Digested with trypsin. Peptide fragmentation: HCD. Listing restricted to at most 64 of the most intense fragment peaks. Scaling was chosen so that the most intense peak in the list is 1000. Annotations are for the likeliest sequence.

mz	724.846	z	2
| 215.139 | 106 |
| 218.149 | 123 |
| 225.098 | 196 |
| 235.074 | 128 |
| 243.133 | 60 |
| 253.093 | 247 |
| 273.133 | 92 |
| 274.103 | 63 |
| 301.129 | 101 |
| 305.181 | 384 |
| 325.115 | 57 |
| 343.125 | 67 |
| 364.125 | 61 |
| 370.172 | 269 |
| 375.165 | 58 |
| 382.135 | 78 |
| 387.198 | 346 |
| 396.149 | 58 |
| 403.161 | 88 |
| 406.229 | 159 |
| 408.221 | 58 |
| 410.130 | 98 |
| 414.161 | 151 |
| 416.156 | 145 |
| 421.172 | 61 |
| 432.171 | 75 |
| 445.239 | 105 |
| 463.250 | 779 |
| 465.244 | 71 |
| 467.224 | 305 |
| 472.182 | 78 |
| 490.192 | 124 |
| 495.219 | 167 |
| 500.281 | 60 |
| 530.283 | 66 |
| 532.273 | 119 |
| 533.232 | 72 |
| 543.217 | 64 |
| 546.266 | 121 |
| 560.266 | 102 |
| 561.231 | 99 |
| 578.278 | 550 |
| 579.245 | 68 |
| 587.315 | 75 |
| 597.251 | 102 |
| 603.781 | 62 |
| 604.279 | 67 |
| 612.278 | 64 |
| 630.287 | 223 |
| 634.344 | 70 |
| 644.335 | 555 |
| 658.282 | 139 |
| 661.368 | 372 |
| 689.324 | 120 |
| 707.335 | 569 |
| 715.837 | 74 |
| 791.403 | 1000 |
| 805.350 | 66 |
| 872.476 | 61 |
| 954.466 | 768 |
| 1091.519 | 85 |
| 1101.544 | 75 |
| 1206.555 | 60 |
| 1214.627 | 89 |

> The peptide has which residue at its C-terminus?
R = arginine.

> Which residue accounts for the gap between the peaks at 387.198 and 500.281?
The two peaks differ by 113.083; this matches leucine or isoleucine (L/I), residue mass 113.084.

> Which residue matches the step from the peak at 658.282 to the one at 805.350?
Between the peaks lies a gap of 147.068, matching phenylalanine (F), for which the residue mass is 147.068.

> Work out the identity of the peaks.
  387.198 y3
  500.281 y4
  587.315 y5
  644.335 y6
  791.403 y7
  954.466 y8
  1091.519 y9
  546.266 y9^2
  1206.555 y10
  603.781 y10^2
  243.133 b2
  495.219 b4
  658.282 b5
  805.350 b6
  370.172 y3-NH3
  215.139 a2
  467.224 a4
  630.287 a5
  715.837 prec-H2O^2
  364.125 internal-EDH-H2O
  382.135 internal-EDH
  416.156 internal-DHY
  604.279 y10^2 isotope

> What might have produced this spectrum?
1. LEDHYFGSIPDR (prob. 99%)

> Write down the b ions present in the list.
b2, b4, b5 and b6.

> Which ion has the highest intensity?
m/z 791.403 is y7: the last 7 residues (FGSIPDR), charge 1+.